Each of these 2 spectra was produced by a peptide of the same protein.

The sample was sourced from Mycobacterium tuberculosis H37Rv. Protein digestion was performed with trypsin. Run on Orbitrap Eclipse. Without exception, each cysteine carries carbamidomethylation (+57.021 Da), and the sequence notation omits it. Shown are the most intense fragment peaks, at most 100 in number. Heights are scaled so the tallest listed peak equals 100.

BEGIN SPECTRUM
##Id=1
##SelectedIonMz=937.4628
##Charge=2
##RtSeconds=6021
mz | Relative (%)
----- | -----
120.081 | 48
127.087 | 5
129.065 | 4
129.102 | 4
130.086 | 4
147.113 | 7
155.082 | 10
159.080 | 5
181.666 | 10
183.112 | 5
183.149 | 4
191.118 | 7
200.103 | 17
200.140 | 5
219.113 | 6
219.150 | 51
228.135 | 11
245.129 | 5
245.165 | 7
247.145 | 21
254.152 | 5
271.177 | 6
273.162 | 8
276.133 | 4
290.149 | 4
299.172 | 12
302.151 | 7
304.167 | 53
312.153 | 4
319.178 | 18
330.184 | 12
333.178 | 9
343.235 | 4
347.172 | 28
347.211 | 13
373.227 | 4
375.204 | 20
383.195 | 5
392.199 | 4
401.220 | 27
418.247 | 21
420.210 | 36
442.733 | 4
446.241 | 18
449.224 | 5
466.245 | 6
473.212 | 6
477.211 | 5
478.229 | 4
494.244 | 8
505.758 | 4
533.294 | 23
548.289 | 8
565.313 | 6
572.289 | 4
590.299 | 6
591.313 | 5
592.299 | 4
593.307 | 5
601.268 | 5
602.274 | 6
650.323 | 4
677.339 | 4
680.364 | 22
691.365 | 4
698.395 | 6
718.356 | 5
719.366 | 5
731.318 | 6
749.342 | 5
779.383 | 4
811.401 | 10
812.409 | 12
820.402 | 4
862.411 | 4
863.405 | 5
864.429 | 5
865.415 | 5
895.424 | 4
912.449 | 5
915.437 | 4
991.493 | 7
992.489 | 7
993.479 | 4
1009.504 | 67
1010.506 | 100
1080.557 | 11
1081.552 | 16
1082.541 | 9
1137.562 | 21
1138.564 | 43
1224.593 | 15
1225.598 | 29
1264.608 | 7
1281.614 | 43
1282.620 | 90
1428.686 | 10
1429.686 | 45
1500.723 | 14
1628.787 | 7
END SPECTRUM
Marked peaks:
y1 147.113
y3 333.178
y4 420.210
y5 533.294
y6 680.364
y7 811.401
y8 912.449
y9 1009.504
y11 1137.562
y12 1224.593
y13 1281.614
y14 1428.686
b2 247.145
b3 304.167
b4 375.204
b5 446.241
b6 593.307
b7 650.323
b10 865.415
y1-H2O 129.102
y1-NH3 130.086
y8-NH3 895.424
y9-H2O 991.493
a2 219.150
a4 347.211
a5 418.247
a6 565.313
int. GAA 200.103
int. VGA 228.135
int. AFG 276.133
int. AAF 290.149
int. VGAA 299.172
int. GAAF 347.172
int. MFL 392.199
int. PTMFL 590.299
F immonium 120.081
y9-H2O 13C 992.489
First choice: FVGAAFGSGAPTMFLSGEK
Match probability: 0.99

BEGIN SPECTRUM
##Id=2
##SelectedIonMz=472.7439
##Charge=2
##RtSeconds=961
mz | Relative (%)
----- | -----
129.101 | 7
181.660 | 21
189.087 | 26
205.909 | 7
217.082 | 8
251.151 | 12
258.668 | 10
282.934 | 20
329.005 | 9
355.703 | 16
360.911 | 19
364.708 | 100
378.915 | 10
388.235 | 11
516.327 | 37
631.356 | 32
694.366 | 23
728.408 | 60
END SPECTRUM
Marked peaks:
y3 388.235
y4 516.327
y4++ 258.668
y5 631.356
y6 728.408
y6++ 364.708
b2 217.082
y6-H2O++ 355.703
a2 189.087
First choice: SEPDKVNR
Match probability: 0.99

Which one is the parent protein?
ESX-1 secretion system protein EccCb1 (eccCb1, P9WNB1).

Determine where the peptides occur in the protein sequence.
SEPDKVNR (138-145), FVGAAFGSGAPTMFLSGEK (525-543).

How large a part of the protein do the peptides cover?
A total of 27 of 591 residues (5%).